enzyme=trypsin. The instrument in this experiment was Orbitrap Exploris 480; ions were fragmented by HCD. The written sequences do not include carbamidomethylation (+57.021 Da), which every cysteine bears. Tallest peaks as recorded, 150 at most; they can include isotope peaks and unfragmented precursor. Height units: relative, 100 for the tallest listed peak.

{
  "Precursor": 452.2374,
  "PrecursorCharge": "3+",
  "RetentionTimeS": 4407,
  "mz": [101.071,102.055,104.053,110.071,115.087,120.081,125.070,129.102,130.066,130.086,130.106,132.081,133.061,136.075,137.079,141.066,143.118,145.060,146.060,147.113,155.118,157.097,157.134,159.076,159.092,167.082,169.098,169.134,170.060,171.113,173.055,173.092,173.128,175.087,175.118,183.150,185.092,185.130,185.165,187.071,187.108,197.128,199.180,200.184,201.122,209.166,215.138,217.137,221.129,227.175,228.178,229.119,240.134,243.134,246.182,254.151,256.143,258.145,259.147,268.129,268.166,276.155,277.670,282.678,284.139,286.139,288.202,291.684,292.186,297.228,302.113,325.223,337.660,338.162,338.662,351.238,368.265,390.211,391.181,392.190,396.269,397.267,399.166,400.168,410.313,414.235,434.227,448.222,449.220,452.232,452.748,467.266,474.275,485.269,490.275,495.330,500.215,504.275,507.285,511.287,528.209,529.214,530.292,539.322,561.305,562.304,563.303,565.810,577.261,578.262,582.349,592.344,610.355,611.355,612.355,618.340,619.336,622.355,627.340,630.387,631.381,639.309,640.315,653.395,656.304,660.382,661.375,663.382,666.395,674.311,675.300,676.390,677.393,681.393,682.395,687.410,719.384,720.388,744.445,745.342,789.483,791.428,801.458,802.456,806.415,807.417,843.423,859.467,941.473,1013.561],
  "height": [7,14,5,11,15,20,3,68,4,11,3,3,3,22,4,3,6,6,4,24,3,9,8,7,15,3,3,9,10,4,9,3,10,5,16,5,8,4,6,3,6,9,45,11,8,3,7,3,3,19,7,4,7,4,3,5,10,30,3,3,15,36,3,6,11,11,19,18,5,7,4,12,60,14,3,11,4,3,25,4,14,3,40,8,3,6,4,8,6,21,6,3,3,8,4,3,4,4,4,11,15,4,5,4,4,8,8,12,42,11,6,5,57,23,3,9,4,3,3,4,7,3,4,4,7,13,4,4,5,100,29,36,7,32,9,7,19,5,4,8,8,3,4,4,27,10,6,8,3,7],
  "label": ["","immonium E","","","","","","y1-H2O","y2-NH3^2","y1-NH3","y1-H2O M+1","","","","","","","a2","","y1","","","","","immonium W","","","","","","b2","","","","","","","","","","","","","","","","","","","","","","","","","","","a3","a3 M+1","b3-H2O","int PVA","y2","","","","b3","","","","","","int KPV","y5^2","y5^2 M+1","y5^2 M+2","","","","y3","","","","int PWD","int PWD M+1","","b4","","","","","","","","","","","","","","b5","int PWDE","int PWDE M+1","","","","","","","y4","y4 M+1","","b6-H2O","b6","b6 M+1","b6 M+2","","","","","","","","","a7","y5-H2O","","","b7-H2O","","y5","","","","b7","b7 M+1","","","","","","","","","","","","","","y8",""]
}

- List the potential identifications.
  DGLKPVAPWDEK [confident]